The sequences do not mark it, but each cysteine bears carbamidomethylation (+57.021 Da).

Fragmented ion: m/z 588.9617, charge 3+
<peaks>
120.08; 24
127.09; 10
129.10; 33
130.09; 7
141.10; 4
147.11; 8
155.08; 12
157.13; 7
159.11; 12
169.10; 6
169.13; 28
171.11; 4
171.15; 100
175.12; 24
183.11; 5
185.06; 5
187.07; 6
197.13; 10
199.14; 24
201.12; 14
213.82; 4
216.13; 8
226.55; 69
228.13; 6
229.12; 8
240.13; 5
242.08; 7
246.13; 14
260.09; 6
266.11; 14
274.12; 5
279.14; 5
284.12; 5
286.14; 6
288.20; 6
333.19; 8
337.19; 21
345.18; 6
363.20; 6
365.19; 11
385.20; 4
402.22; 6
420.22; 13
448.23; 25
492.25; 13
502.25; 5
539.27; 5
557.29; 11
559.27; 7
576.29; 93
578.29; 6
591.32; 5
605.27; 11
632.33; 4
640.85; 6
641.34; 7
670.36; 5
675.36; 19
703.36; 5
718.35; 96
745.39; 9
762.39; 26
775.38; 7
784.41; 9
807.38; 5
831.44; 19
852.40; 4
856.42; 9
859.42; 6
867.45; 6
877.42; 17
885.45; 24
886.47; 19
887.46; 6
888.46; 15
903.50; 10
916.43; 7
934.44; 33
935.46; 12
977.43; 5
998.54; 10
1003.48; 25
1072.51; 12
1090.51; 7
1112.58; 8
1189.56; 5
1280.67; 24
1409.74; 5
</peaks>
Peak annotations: immonium F 120.08, a2 157.13, y1 175.12, GDS-18 internal 242.08, GDS internal 260.09, DIG internal 286.14, y2 288.20, y3 448.23, b9^2 502.25, y4-17 559.27, y4 576.29, y5 675.36, b6 718.35, y6 762.39, b7 831.44, y7 877.42, b8 888.46, y8-18 916.43, y8 934.44, b9 1003.48, b10-18 1072.51, b10 1090.51
Candidate peptides:
#1 IARDFDIGDSVQCLR 0.99
Modifications: only the fixed ones
Calculated monoisotopic mass: 1763.8625 Da
Mass error: +0.5 ppm
Explained intensity: 39%
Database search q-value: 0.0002

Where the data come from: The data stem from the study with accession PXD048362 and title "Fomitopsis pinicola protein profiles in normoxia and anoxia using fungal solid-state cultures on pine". Sample organism: Fomitopsis pinicola. The proteins underwent trypsin digestion. Recorded on Orbitrap Exploris 480.